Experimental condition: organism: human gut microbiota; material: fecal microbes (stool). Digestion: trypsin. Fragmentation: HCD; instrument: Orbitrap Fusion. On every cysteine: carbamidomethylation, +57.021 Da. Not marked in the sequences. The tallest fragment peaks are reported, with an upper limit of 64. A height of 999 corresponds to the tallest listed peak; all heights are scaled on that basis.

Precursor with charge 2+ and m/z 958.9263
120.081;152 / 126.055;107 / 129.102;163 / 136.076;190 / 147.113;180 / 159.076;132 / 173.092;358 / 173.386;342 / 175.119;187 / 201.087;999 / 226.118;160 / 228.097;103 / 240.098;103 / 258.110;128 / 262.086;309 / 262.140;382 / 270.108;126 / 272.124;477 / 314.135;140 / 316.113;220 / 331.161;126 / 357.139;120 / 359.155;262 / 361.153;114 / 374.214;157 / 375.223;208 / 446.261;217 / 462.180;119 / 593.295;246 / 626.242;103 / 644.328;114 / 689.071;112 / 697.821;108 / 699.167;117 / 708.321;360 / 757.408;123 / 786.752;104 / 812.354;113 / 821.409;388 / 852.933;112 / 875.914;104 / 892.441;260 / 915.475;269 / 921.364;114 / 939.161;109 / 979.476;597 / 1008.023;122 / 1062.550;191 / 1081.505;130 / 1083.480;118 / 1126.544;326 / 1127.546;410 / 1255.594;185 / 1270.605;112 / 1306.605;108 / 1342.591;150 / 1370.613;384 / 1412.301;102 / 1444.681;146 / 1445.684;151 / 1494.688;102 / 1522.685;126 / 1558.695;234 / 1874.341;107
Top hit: AEASSTDEFSALDM(+15.99)ALDK
Confidence in the match: confident
Could also be: -
Calculated mass: 1915.8357 Da
Precursor mass error: +1.2 ppm
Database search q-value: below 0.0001
Neutral mass: 1915.838 Da
Order taken from the database: A1-E2, S5-T6
Assignments: 120.081 -> imm. F; 129.102 -> y_1-H2O; 147.113 -> y_1; 159.076 -> AS internal; 173.092 -> a_2; 201.087 -> b_2; 262.140 -> y_2; 272.124 -> b_3; 331.161 -> a_4; 359.155 -> b_4; 375.223 -> y_3; 446.261 -> y_4; 593.295 -> y_5; 644.328 -> y_6-CH4SO; 708.321 -> y_6; 757.408 -> y_7-CH4SO; 821.409 -> y_7; 892.441 -> y_8; 915.475 -> y_9-CH4SO; 979.476 -> y_9; 1062.550 -> y_10-CH4SO; 1126.544 -> y_10; 1127.546 -> y_10 isotope; 1255.594 -> y_11; 1370.613 -> y_12; 1494.688 -> y_14-CH4SO; 1558.695 -> y_14